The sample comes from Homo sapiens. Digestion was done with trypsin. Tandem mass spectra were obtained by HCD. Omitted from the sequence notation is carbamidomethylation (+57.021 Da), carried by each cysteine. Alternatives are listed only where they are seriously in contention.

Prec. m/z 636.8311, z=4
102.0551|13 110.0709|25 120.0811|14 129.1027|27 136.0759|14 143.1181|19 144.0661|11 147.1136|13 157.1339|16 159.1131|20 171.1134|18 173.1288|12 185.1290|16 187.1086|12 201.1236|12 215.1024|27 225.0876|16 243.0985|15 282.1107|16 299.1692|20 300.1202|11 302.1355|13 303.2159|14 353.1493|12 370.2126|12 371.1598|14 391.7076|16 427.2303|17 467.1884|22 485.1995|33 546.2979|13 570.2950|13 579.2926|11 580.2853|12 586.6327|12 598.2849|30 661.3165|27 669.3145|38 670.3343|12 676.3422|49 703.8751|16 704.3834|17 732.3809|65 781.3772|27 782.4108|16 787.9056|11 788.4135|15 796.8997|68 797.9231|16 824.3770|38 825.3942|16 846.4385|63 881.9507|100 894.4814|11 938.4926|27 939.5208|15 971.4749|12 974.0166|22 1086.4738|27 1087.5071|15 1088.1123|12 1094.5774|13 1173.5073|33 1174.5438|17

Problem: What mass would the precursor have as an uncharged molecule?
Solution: By the relation M = (m/z − 1.00728) × 4, M is 2543.295 Da.

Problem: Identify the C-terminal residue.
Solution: K, that is, lysine.

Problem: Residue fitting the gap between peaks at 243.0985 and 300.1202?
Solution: A difference of 57.0217 is observed; it matches glycine (G), residue mass 57.0215.

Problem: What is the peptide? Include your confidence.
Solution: [Acetyl]-EAGAGGLAIAVEGPSKAEISFEDRK
Reliability: very strong, 99%

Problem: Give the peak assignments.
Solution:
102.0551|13 [Imm-E] 110.0709|25 [?] 120.0811|14 [Imm-F] 129.1027|27 [y1-H2O] 136.0759|14 [?] 143.1181|19 [int GL-CO] 144.0661|11 [a1] 147.1136|13 [y1] 157.1339|16 [int LA-CO] 159.1131|20 [?] 171.1134|18 [int GL] 173.1288|12 [int IS-CO] 185.1290|16 [int LA] 187.1086|12 [?] 201.1236|12 [int IS] 215.1024|27 [a2] 225.0876|16 [b2-H2O] 243.0985|15 [b2] 282.1107|16 [b3-H2O] 299.1692|20 [?] 300.1202|11 [b3] 302.1355|13 [?] 303.2159|14 [y2] 353.1493|12 [b4-H2O] 370.2126|12 [int GPSK] 371.1598|14 [b4] 391.7076|16 [?] 427.2303|17 [?] 467.1884|22 [b6-H2O] 485.1995|33 [b6] 546.2979|13 [?] 570.2950|13 [?] 579.2926|11 [?] 580.2853|12 [?] 586.6327|12 [?] 598.2849|30 [b7] 661.3165|27 [?] 669.3145|38 [b8] 670.3343|12 [?] 676.3422|49 [y5-H2O] 703.8751|16 [y12++] 704.3834|17 [?] 732.3809|65 [y13++] 781.3772|27 [y6] 782.4108|16 [b9] 787.9056|11 [y14-H2O++] 788.4135|15 [y14-H2O++ 13C] 796.8997|68 [y14++] 797.9231|16 [?] 824.3770|38 [?] 825.3942|16 [?] 846.4385|63 [y15++] 881.9507|100 [y16++] 894.4814|11 [y7] 938.4926|27 [y17++] 939.5208|15 [?] 971.4749|12 [?] 974.0166|22 [y18++] 1086.4738|27 [?] 1087.5071|15 [?] 1088.1123|12 [?] 1094.5774|13 [?] 1173.5073|33 [?] 1174.5438|17 [?]